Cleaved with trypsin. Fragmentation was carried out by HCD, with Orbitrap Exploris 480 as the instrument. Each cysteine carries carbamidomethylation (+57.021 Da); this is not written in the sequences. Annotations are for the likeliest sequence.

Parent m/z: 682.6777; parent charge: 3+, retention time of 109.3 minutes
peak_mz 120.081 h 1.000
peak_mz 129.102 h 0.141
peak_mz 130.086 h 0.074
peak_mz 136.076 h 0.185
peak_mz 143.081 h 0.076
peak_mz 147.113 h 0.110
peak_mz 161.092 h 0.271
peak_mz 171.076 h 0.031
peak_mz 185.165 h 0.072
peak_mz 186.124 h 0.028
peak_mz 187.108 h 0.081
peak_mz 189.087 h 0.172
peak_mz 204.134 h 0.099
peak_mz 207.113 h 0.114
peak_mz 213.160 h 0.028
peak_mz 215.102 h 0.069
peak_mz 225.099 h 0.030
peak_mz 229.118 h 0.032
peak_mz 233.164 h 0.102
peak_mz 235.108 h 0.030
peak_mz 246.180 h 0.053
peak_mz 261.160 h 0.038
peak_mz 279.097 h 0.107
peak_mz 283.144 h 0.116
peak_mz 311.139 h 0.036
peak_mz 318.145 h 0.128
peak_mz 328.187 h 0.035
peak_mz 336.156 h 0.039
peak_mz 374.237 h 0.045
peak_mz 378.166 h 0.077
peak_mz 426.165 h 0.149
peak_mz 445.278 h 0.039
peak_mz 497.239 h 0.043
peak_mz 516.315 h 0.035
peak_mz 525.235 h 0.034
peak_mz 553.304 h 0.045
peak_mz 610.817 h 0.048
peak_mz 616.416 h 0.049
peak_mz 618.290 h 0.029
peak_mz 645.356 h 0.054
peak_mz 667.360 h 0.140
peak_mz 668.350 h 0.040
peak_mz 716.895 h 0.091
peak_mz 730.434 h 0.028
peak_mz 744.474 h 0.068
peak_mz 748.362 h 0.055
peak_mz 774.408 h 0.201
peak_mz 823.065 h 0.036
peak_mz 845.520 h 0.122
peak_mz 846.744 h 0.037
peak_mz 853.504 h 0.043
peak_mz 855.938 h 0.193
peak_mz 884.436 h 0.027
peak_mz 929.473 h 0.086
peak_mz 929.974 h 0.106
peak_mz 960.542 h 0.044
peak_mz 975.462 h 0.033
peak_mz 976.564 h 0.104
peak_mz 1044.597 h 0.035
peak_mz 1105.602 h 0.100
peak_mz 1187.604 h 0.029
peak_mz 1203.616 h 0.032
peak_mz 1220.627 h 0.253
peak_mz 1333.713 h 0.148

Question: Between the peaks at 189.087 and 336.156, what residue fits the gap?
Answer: A gap of 147.069 fits phenylalanine (F), residue mass 147.068.

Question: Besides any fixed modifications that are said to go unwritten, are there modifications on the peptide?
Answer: Nope.

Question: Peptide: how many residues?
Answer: 17 residues long.

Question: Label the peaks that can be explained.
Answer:
ion	m/z
y1 +K	147.11
y2 +V	246.18
y5 +TRI	616.42
y6 +Q	744.47
y7 +T	845.52
y8 +M	976.56
y9 +E	1105.60
y9 2+	553.30
y10 +D	1220.63
y10 2+	610.82
y11 +I	1333.71
y11 2+	667.36
y12 2+ +V	716.90
y13 2+ +D	774.41
y14 2+ +Y	855.94
y15 2+ +F	929.47
b2 +TS	189.09
b3 +F	336.16
y1-H2O	129.10
y1-NH3	130.09
b2-H2O	171.08
b3-H2O	318.15
a2	161.09
int. VI-CO	185.17
int. DV-CO	187.11
int. SF-CO	207.11
int. VI	213.16
int. DV	215.10
int. ID	229.12
int. SF	235.11
int. YD	279.10
int. FY-CO	283.14
int. FY	311.14
int. DVI	328.19
int. YDV	378.17
int. FYD	426.17
int. FYDV	525.24
imm(F)	120.08
imm(Y)	136.08
y15 2+ isotope	929.97

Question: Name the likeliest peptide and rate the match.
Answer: TSFYDVIDEMTQTRIVK
Confidence: confident, 99%